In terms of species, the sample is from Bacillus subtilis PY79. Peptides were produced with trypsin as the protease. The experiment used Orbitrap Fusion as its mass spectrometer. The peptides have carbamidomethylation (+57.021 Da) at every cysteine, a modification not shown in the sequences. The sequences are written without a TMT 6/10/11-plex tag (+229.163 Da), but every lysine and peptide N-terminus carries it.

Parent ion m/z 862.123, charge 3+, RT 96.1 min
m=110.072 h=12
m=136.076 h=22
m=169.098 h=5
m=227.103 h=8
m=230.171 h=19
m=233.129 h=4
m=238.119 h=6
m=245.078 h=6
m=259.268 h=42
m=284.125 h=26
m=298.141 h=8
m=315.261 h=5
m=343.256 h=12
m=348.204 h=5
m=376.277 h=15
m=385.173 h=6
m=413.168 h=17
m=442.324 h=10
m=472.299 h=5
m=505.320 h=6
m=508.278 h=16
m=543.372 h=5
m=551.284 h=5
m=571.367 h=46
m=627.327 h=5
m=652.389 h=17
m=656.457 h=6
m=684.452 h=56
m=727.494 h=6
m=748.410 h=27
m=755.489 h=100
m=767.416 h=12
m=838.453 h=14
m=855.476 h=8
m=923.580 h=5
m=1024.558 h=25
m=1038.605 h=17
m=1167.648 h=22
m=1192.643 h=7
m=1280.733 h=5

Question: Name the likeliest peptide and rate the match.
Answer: IEFELYPEAAPGTVAN(deam)FEK (prob. 0.99)

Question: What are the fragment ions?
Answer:
| m/z | ion |
|---|---|
| 136.08 | immonium Y |
| 230.17 | intact tag |
| 298.14 | int. PEA |
| 315.26 | a1 |
| 343.26 | b1 |
| 376.28 | y1 |
| 472.30 | b2 |
| 505.32 | y2 |
| 652.39 | y3 |
| 748.41 | b4 |
| 767.42 | y4 |
| 838.45 | y5 |
| 1024.56 | b6 |
| 1192.64 | y9 |

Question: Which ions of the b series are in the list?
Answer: b1, b2, b4 and b6.

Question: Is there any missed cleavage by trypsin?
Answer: No missed sites.